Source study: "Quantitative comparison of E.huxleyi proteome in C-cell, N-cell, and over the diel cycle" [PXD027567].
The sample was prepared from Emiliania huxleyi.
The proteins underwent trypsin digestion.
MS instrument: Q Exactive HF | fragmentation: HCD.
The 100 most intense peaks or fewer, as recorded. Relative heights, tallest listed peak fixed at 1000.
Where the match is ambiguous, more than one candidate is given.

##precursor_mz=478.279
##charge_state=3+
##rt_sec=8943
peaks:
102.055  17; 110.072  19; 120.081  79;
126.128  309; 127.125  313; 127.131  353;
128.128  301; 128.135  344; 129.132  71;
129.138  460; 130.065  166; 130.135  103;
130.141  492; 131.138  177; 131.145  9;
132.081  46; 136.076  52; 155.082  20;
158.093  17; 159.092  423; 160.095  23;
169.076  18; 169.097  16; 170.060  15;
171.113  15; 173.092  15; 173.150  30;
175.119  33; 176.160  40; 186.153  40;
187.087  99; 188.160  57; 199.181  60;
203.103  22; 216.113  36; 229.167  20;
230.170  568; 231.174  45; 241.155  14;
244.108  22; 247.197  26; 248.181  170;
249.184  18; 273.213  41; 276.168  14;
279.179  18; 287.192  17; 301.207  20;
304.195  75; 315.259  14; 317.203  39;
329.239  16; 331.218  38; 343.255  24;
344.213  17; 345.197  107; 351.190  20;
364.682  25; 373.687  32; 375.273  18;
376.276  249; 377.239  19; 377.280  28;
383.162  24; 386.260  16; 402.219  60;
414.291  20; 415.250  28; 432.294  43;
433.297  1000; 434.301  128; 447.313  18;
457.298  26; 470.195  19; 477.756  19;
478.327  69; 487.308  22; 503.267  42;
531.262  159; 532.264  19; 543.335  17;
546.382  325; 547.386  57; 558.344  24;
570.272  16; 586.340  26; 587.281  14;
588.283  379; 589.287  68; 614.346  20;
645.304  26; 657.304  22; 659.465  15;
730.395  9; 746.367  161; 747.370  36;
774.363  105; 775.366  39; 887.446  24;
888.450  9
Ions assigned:
  102.055 immonium E
  126.128 reporter
  127.125 reporter
  127.131 reporter
  128.128 reporter
  128.135 reporter
  129.132 reporter
  129.138 reporter
  130.135 reporter
  130.141 reporter
  131.138 reporter
  131.145 reporter
  159.092 immonium W
  160.095 immonium W 13C
  171.113 int. IG
  216.113 int. GW-CO
  230.170 whole tag
  231.174 whole tag 13C
  244.108 int. GW
  317.203 a1
  345.197 b1
  376.276 y1
  377.280 y1 13C
  402.219 b2
  433.297 y2
  434.301 y2 13C
  503.267 a3
  531.262 b3
  532.264 b3 13C
  546.382 y3
  547.386 y3 13C
  570.272 b4-H2O
  588.283 b4
  589.287 b4 13C
  659.465 y4
  746.367 a5
  747.370 a5 13C
  774.363 b5
  775.366 b5 13C
  887.446 b6
  888.450 b6 13C
Peptide: [TMT6plex]-DGEGWIIGK[TMT6plex] 0.99
Formula: C60[13C]8H107N13[15N]2O18
Monoisotopic mass: 1431.8128 Da
Backbone bonds with an ion: 8 of 8
Order taken from the database: none